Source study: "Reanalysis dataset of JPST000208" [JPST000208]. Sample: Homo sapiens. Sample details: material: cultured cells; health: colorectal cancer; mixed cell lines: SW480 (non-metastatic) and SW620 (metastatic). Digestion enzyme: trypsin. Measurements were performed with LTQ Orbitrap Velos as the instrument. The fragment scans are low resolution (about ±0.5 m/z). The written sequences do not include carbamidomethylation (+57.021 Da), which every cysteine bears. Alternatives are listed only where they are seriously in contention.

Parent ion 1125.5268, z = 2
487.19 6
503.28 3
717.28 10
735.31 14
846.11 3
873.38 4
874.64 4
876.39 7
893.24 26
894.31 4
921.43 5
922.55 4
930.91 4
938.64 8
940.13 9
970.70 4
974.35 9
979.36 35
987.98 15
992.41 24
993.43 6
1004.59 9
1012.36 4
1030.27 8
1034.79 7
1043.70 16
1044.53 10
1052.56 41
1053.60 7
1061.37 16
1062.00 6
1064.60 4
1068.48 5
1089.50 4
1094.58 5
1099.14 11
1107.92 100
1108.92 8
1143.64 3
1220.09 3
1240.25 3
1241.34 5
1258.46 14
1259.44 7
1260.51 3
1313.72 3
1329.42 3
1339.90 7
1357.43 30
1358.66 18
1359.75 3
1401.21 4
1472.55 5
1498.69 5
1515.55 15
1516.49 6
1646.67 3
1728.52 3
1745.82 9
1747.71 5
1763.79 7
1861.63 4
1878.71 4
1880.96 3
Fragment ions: 503.28 y4, 735.31 y6 +MT, 921.43 y8 +AD, 992.41 y9 +A, 1357.43 y12 +HLD, 1472.55 y13 +D, 1763.79 y15 +QY, 1878.71 y16 +D, 940.13 y16++, 1004.59 y17++ +E, 1068.48 y18++ +K, 487.19 b4, 893.24 b7 +QYD, 1030.27 b8 +H, 1258.46 b10 +LD, 1329.42 b11 +A, 1515.55 b13 +AD, 1646.67 b14 +M, 1747.71 b15 +T, 938.64 b16++ +K, 987.98 b17++ +V, 1052.56 b18++ +E, 717.28 y6-H2O, 974.35 y9-H2O, 1089.50 y10-H2O, 1745.82 y15-H2O, 876.39 b7-NH3, 1012.36 b8-H2O, 1241.34 b10-NH3, 979.36 b17-H2O++ or b17-NH3++, 894.31 b7 13C, 922.55 y8 13C, 993.43 y9 13C, 1259.44 b10 13C, 1516.49 b13 13C
Ranking:
- NKEDQYDHLDAADMTKVEK [very strong, 99%]
Modified residues: none
Molecular formula: C94H148N26O36S
Error: +5.3 ppm
Explained intensity: 58%
Bonds covered: 15 of 18
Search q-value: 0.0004
Protein's organism: Homo sapiens